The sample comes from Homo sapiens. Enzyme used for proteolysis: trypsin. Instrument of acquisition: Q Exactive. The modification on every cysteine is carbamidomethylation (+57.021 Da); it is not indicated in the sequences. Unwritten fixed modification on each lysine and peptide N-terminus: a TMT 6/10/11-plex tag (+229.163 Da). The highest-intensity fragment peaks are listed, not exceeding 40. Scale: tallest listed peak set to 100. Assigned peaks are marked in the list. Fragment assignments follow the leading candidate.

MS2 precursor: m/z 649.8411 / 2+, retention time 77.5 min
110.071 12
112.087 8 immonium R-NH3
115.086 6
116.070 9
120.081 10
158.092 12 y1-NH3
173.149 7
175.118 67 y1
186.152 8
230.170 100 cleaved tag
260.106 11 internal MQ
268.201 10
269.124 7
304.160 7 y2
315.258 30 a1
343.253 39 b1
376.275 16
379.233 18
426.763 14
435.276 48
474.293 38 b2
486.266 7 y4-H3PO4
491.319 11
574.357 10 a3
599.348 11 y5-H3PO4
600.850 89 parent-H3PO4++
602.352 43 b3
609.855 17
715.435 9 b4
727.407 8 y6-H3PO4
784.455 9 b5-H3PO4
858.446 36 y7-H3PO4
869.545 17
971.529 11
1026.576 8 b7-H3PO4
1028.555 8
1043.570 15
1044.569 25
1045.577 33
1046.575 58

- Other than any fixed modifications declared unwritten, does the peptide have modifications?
  Yes. Modification(s): phosphorylation on S5.

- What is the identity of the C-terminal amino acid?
  Arginine [R].

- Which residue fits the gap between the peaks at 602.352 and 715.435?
  The distance between the peaks is 113.083, which fits the residue mass of leucine or isoleucine (L/I), 113.084.

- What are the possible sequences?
  IMQLS(ph)LER
Reliability: 99%

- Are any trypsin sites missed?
  There are none.

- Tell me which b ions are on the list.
  b1, b2, b3 and b4.

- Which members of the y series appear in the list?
  y1 and y2.

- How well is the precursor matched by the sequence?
  The error is +0.6 ppm, given a calculated m/z of 649.8407.